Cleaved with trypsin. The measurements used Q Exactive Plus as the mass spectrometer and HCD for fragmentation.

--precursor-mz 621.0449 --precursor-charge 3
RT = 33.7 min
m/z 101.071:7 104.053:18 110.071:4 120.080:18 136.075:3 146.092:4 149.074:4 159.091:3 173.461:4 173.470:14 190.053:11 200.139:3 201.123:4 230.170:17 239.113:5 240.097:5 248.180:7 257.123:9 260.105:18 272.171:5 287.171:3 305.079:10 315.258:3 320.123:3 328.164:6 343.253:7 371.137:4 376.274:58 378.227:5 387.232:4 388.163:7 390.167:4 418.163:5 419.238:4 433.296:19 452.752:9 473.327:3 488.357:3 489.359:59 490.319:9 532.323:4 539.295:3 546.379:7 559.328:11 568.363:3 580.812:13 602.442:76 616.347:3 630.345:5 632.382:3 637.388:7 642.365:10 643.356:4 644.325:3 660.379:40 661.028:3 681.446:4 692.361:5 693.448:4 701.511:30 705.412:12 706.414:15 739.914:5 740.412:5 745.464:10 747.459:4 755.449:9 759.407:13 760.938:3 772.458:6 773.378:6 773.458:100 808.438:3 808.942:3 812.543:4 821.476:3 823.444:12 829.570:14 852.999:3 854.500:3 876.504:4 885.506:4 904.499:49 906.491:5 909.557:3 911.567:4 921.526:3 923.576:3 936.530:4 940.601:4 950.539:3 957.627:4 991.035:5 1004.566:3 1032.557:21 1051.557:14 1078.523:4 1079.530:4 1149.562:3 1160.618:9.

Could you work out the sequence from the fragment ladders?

The precursor appears at m/z 621.0449 with charge 3+; its neutral mass is 1860.113 Da.

The y ladder begins at 19.018 (water plus a proton) and is read from the C-terminus:
y1 376.274: +357.256 = K(+229.16)
y2 489.359: +113.085 = L/I
y3 602.442: +113.083 = L/I
y4 701.511: +99.069 = V
y5 829.570: +128.059 = Q
y6 957.627: +128.057 = Q
MH+ minus the last y ion: 903.49 = a gap, left open

Start at 1.007 (a proton) and follow the b series from the N-terminus:
b1 343.253: +342.246 = L/I with the terminal +229.16
b3 559.328: +216.075 = a gap that fits D + T, or E + S (order open)
b4 660.379: +101.051 = T
b5 773.458: +113.079 = L/I
b6 904.499: +131.041 = M
b7 1032.557: +128.058 = Q
b8 1160.618: +128.061 = Q

These singly charged ions give only part of the sequence: (+229.16)-L<gap 216.075>TLMQQVLLK(+229.16). L = Leu or Ile.

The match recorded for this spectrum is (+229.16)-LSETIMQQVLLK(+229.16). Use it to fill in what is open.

Gap 216.075 -> SE (216.075)
Total: 1860.116 Da calculated, 1860.113 Da from the precursor.

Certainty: 99%
Fragment matches: {"101.071": "imm Q", "104.053": "imm M", "230.170": "tag ion", "257.123": "internal QQ", "260.105": "internal MQ", "315.258": "a1", "343.253": "b1", "376.274": "y1", "388.163": "internal MQQ", "489.359": "y2", "559.328": "b3", "602.442": "y3", "632.382": "a4", "642.365": "b4-H2O", "660.379": "b4", "701.511": "y4", "745.464": "a5", "755.449": "b5-H2O", "773.458": "b5", "812.543": "y5-NH3", "829.570": "y5", "876.504": "a6", "904.499": "b6", "940.601": "y6-NH3", "957.627": "y6", "1004.566": "a7", "1032.557": "b7", "1160.618": "b8"}